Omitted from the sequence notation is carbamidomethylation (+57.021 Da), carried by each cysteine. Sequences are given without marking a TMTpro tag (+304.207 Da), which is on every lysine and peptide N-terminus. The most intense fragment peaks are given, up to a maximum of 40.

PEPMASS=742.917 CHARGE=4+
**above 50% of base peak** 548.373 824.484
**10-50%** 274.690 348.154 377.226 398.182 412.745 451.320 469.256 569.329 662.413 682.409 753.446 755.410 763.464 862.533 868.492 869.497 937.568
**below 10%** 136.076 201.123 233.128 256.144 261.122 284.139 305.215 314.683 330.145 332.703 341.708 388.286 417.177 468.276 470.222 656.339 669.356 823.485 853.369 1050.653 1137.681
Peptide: YTIAALLSPYSYSTTAVVTNPK
Conf.: 0.99
PTMs: only the fixed ones; Formula: C125[13C]14H220N26[15N]4O40; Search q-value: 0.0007; Protein: Transthyretin (TTR, P02766); Residues: 125-146; Species: Homo sapiens; Precursor neutral mass: 2967.639 Da
Interpreted peaks:
136.076 → imm(Y)
201.123 → int LS
233.128 → int PY-CO
261.122 → int PY
274.690 → y(2)++
305.215 → whole tag
330.145 → int SPY-H2O
348.154 → int SPY
451.320 → y(1)+
468.276 → b(1)+
548.373 → y(2)+
569.329 → b(2)+
662.413 → y(3)+
682.409 → b(3)+
753.446 → b(4)+
763.464 → y(4)+
824.484 → b(5)+
862.533 → y(5)+
937.568 → b(6)+
1050.653 → b(7)+
1137.681 → b(8)+

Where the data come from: The sample was prepared from Homo sapiens. Experimental condition: run type: fraction series; material: spinal cord tissue; extract: high-pH reversed-phase peptide fraction; fraction: 54. Enzymatic digestion was performed using trypsin. Mass spectrometer: Orbitrap Astral. Fragmentation method: HCD.